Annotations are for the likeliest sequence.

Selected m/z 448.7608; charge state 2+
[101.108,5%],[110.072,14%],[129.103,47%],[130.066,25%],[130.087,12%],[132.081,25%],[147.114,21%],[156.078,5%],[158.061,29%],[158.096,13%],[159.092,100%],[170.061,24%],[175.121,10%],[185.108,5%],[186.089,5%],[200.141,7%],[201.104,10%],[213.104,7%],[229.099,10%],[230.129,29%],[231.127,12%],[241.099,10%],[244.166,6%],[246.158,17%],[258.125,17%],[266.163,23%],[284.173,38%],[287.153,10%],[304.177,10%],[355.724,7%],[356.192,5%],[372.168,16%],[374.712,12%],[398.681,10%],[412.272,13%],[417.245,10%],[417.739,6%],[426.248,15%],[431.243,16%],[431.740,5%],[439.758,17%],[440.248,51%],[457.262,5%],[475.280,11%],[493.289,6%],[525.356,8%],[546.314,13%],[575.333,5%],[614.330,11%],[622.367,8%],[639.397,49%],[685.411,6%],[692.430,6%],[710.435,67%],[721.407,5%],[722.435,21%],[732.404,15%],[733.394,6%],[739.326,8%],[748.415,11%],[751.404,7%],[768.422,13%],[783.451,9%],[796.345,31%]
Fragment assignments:
- y1, 147.114
- y2, 284.173
- y3, 412.272
- y4, 525.356
- y5, 639.397
- y6, 710.435
- y6^2, 355.724
- b2, 258.125
- b3, 372.168
- y1-H2O, 129.103
- y1-NH3, 130.087
- y2-H2O, 266.163
- y5-NH3, 622.367
- b6-H2O, 732.404
- a2, 230.129
- prec-H2O^2, 439.758
- prec-NH3^2, 440.248
- int. AN, 186.089
- int. NIKH, 493.289
- imm. K, 101.108
- imm. H, 110.072
- imm. W, 159.092
Peptide call: WANIKHK
Match confidence: 99%
Calculated mass: 895.5028 Da
Cleavages seen: 6 of 6
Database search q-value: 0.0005
Protein match: Probable transcriptional regulatory protein DEACI_2344 (DEACI_2344, A0A8S0XXE8)
Taxon: Acididesulfobacillus acetoxydans
Precursor neutral mass: 895.507 Da
Stretches of unproven order: none

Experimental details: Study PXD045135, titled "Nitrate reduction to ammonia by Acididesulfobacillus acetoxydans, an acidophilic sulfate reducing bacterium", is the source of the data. The specimen is from Acididesulfobacillus acetoxydans. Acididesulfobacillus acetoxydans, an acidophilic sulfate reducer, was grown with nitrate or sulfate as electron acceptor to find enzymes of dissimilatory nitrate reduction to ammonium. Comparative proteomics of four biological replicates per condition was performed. Conditions of this sample: strain: DSM 29876; material: cells; medium: anoxic basal medium with glycerol and yeast extract; time: mid-exponential phase; treatment: sulfate as electron acceptor (20 mM sulfate). Proteins were proteolysed with trypsin. Tandem mass spectra were obtained on Orbitrap Exploris 480 by means of HCD fragmentation.